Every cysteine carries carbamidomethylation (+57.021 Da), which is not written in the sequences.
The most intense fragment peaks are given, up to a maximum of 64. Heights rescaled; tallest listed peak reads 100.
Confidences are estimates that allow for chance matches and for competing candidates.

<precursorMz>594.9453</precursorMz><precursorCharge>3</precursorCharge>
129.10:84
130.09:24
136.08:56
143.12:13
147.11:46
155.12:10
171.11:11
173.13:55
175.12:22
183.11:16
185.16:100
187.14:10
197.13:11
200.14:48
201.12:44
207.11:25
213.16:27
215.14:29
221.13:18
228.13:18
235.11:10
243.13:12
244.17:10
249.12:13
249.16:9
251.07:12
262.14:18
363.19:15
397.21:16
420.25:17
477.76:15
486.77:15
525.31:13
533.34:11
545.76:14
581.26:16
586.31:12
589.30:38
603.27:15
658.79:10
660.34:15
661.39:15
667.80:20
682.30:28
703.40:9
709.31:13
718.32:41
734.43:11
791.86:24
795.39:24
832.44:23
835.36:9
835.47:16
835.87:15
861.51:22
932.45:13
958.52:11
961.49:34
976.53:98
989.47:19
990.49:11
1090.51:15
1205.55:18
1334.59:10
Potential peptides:
  LSFTEDTGHLTSMTDK [0.99]
Molecular formula: C75H119N19O29S | Theoretical neutral mass: 1781.8142 Da | Precursor mass error: -0.1 ppm | Share of listed intensity explained: 40% | Bonds covered: 13 of 15 | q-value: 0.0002 | Precursor neutral mass: 1781.814 Da | Residues whose order the peaks leave open: L1-S2, S12-M13
Assignments:
129.10	y1-H2O+
173.13	a2+
147.11	y1+
201.12	b2+
718.32	y13++
682.30	y6+
795.39	y7+
130.09	y1-NH3+
791.86	y14++
667.80	y12++
989.47	y9+
262.14	y2+
1205.55	y11+
183.11	b2-H2O+
581.26	y5+
363.19	y3+
603.27	y11++
1090.51	y10+
545.76	y10++
932.45	y8+
709.31	y13-H2O++
658.79	y12-H2O++
1334.59	y12+

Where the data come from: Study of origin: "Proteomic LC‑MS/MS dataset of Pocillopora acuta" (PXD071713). The origin of the sample is Pocillopora acuta. Conditions of this sample: material: whole larvae (pool of 10); time: planula larva. Enzyme: trypsin. The peptide ions were fragmented by HCD; the mass spectrometer was Q Exactive HF.